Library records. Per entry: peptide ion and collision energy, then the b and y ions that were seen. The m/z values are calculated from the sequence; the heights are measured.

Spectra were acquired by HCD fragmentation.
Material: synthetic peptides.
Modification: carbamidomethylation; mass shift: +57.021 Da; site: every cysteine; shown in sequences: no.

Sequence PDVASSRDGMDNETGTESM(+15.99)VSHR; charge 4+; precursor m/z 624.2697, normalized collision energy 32
156.593/0.025 "y(2)++"
175.119/0.211 "y(1)"
200.109/0.045 "y(3)++"
213.087/1.000 "b(2)"
249.643/0.032 "y(4)++"
312.155/0.296 "b(3)"
323.160/0.075 "y(5)++"
366.677/0.229 "y(6)++"
383.193/0.096 "b(4)"
399.210/0.523 "y(3)"
414.696/0.015 "b(8)++"
431.198/0.078 "y(7)++"
443.207/0.034 "b(9)++"
470.225/0.045 "b(5)"
481.722/0.088 "y(8)++"
498.278/0.377 "y(4)"
508.727/0.028 "b(10)++"
510.232/0.139 "y(9)++"
557.257/0.031 "b(6)"
560.756/0.136 "y(10)++"
566.240/0.196 "b(11)++"
623.262/0.198 "b(12)++"
645.314/0.164 "y(5)"
682.299/0.047 "y(12)++"
687.783/0.249 "b(13)++"
704.629/0.111 "y(19)+++"
713.358/0.057 "b(7)"
728.308/0.229 "y(20)+++"
732.346/0.427 "y(6)"
738.307/0.079 "b(14)++"
739.812/0.033 "y(13)++"
761.331/0.177 "y(21)+++"
766.818/0.047 "b(15)++"
799.673/0.133 "y(22)+++"
817.342/0.052 "b(16)++"
861.388/0.203 "y(7)"
881.863/0.042 "b(17)++"
962.436/0.093 "y(8)"
1016.447/0.039 "b(10)"
1019.457/0.232 "y(9)"
1091.947/0.038 "b(21)++"
1091.958/0.038 "y(20)++"
1120.505/0.079 "y(10)"
1131.474/0.060 "b(11)"
1374.559/0.025 "b(13)"

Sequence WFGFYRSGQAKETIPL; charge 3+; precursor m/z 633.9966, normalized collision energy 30
132.102/0.022 "y(1)"
229.155/1.000 "y(2)"
334.155/0.056 "b(2)"
342.239/0.015 "y(3)"
391.176/0.021 "b(3)"
600.341/0.003 "y(11)++"
600.783/0.004 "b(10)++"
664.830/0.005 "b(11)++"
681.872/0.005 "y(12)++"
755.407/0.010 "y(13)++"
779.875/0.021 "b(13)++"
783.917/0.072 "y(14)++"
836.418/0.013 "b(14)++"
857.452/0.034 "y(15)++"
899.520/0.003 "y(8)"
944.441/0.005 "b(7)"
1129.521/0.007 "b(9)"
1200.558/0.018 "b(10)"
1328.653/0.003 "b(11)"

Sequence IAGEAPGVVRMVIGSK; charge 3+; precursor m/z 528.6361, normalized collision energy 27
147.113/0.022 "y(1)"
185.128/0.161 "b(2)"
234.145/0.009 "y(2)"
242.150/0.019 "b(3)"
291.166/0.020 "y(3)"
371.193/0.007 "b(4)"
404.250/0.012 "y(4)"
523.313/0.009 "y(10)++"
541.295/0.011 "b(11)++"
571.839/0.164 "y(11)++"
607.358/0.154 "y(12)++"
647.371/0.005 "b(13)++"
671.879/0.041 "y(13)++"
700.390/1.000 "y(14)++"
735.909/0.627 "y(15)++"
889.529/0.006 "y(8)"
1045.619/0.007 "y(10)"
1142.671/0.015 "y(11)"

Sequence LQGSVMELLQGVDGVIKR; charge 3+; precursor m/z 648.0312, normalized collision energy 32
175.119/0.201 "y(1)"
242.150/0.561 "b(2)"
286.698/0.102 "y(5)++"
299.171/0.108 "b(3)"
303.214/0.099 "y(2)"
344.211/0.029 "y(6)++"
386.203/0.021 "b(4)"
393.745/0.029 "y(7)++"
416.298/0.127 "y(3)"
422.256/0.057 "y(8)++"
485.272/0.015 "b(5)"
486.285/0.073 "y(9)++"
515.366/0.029 "y(4)"
542.827/0.104 "y(10)++"
572.388/0.467 "y(5)"
663.891/0.124 "y(12)++"
687.415/0.375 "y(6)"
729.411/0.279 "y(13)++"
745.355/0.087 "b(7)"
778.945/0.098 "y(14)++"
786.483/0.104 "y(7)"
822.461/0.110 "y(15)++"
843.505/0.752 "y(8)"
850.972/1.000 "y(16)++"
858.439/0.095 "b(8)"
915.001/0.089 "y(17)++"
971.563/0.390 "y(9)"
1084.647/0.295 "y(10)"
1197.731/0.129 "y(11)"
1326.774/0.083 "y(12)"
1457.814/0.031 "y(13)"

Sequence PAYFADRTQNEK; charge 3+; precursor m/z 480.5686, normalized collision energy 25
147.113/0.051 "y(1)"
169.097/0.237 "b(2)"
276.155/0.013 "y(2)"
332.160/0.052 "b(3)"
388.206/0.049 "y(6)++"
390.198/0.013 "y(3)"
411.201/0.003 "b(7)++"
445.720/0.012 "y(7)++"
461.725/0.002 "b(8)++"
479.229/0.014 "b(4)"
481.239/0.727 "y(8)++"
518.257/0.004 "y(4)"
525.754/0.013 "b(9)++"
550.266/0.006 "b(5)"
554.773/0.279 "y(9)++"
582.775/0.026 "b(10)++"
619.305/0.013 "y(5)"
636.304/1.000 "y(10)++"
647.297/0.039 "b(11)++"
665.293/0.011 "b(6)"
671.823/0.830 "y(11)++"
775.406/0.012 "y(6)"
821.394/0.001 "b(7)"
890.433/0.006 "y(7)"
922.442/0.001 "b(8)"
961.470/0.016 "y(8)"
1050.500/0.003 "b(9)"
1108.538/0.009 "y(9)"
1164.543/0.001 "b(10)"

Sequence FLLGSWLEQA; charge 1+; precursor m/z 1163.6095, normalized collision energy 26
218.114/0.195 "y(2)"
261.160/0.205 "b(2)"
347.156/0.220 "y(3)"
374.244/0.118 "b(3)"
431.265/0.126 "b(4)"
518.297/0.269 "b(5)"
646.320/0.325 "y(5)"
704.377/1.000 "b(6)"
733.352/0.091 "y(6)"
790.373/0.143 "y(7)"
817.461/0.613 "b(7)"
903.457/0.266 "y(8)"
946.503/0.542 "b(8)"
1016.541/0.038 "y(9)"
1074.562/0.365 "b(9)"

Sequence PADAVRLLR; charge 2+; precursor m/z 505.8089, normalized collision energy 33
169.097/0.185 "b(2)"
175.119/0.821 "y(1)"
284.124/0.176 "b(3)"
288.203/0.049 "y(2)"
355.161/0.102 "b(4)"
362.211/0.027 "b(7)++"
364.250/1.000 "y(6)++"
401.287/0.077 "y(3)"
421.764/0.118 "y(7)++"
457.283/0.137 "y(8)++"
610.331/0.070 "b(6)"
723.415/0.056 "b(7)"
836.499/0.235 "b(8)"
842.521/0.041 "y(7)"
913.558/0.044 "y(8)"

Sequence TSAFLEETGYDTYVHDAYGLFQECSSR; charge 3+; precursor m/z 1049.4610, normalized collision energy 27
175.119/0.115 "y(1)"
189.087/0.098 "b(2)"
260.124/0.386 "b(3)"
407.193/0.295 "b(4)"
520.277/0.168 "b(5)"
638.256/0.078 "y(5)"
649.319/0.066 "b(6)"
766.315/0.082 "y(6)"
778.362/0.113 "b(7)"
785.341/0.160 "y(13)++"
879.409/0.070 "b(8)"
913.383/0.262 "y(7)"
916.407/0.096 "y(15)++"
966.931/0.143 "y(16)++"
1024.444/0.163 "y(17)++"
1083.489/0.239 "y(9)"
1105.976/0.193 "y(18)++"
1134.487/0.675 "y(19)++"
1185.011/0.688 "y(20)++"
1246.552/0.141 "y(10)"
1249.532/0.710 "y(21)++"
1314.053/1.000 "y(22)++"
1315.569/0.131 "b(12)"
1317.589/0.157 "y(11)"
1370.595/0.590 "y(23)++"
1432.616/0.179 "y(12)"
1444.129/0.267 "y(24)++"
1479.648/0.166 "y(25)++"
1569.675/0.223 "y(13)"